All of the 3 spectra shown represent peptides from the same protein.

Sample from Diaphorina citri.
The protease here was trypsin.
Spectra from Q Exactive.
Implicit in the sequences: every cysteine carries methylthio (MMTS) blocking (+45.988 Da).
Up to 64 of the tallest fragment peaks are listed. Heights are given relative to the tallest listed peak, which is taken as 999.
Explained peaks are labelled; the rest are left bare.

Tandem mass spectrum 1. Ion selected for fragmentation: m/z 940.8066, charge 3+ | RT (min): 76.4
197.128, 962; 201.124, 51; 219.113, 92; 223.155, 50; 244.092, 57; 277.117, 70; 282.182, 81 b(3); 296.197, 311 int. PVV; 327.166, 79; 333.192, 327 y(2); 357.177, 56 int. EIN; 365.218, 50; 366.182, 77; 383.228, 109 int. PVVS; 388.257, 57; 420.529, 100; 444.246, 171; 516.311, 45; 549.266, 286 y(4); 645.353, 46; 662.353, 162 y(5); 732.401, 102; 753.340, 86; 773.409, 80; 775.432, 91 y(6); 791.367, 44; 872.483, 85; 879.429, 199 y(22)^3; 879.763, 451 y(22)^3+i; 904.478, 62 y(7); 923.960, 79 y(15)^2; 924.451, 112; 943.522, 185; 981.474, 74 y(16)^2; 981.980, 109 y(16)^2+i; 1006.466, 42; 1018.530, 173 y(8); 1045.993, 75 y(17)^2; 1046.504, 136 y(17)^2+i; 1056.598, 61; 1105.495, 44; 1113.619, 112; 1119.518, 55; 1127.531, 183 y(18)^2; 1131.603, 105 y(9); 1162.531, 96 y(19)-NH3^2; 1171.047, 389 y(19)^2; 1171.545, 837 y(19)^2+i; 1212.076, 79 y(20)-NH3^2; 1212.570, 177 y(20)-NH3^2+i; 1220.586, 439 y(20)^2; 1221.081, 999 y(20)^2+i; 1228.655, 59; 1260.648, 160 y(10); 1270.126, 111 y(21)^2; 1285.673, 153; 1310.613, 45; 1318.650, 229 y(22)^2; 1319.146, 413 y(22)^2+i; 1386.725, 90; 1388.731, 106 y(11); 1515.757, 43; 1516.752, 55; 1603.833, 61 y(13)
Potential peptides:
1. AIPVVSYEDENSQKEINELLSEWK | 0.99

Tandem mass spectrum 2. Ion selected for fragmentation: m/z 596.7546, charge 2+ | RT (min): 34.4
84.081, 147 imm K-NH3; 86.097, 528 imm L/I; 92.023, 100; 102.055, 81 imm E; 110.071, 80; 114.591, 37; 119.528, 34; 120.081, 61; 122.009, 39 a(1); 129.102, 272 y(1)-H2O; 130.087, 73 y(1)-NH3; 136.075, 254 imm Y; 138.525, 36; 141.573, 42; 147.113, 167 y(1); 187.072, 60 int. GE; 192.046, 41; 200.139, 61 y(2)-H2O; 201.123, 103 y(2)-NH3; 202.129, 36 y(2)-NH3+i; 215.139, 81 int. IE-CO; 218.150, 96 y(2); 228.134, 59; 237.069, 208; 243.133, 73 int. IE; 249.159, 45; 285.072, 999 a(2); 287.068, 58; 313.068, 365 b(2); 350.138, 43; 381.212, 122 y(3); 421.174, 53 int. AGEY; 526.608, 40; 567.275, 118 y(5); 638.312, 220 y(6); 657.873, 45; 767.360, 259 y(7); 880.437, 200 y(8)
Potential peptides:
1. CYIEAGEYAK | 0.99

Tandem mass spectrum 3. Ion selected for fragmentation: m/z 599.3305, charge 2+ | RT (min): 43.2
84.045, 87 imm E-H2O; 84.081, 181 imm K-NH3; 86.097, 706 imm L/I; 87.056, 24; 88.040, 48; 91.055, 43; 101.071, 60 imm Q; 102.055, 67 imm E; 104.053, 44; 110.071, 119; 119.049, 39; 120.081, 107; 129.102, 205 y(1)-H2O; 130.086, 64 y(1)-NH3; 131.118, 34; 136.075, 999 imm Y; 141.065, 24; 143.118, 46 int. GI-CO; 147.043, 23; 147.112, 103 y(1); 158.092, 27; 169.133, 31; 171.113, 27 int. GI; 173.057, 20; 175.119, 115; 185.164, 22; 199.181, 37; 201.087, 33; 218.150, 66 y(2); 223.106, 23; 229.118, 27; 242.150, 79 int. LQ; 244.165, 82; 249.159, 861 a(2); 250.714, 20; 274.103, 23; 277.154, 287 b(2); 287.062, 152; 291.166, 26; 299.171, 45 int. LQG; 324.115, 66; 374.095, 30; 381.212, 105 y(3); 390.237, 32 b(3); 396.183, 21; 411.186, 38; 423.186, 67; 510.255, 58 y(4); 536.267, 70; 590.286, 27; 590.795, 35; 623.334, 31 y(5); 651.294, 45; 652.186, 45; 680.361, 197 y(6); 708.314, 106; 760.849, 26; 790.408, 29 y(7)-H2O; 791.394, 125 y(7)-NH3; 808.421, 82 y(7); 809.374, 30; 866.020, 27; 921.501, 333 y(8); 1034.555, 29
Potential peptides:
1. YILQGIEYAK | 0.99

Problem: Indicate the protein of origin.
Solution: Regulator of microtubule dynamics protein 1 (LOC103509011, A0A1S4EBN0).

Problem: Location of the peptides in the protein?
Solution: YILQGIEYAK (94-103), CYIEAGEYAK (221-230), AIPVVSYEDENSQKEINELLSEWK (240-263).

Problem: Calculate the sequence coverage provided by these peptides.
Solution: Coverage = 44/267 residues = 16%.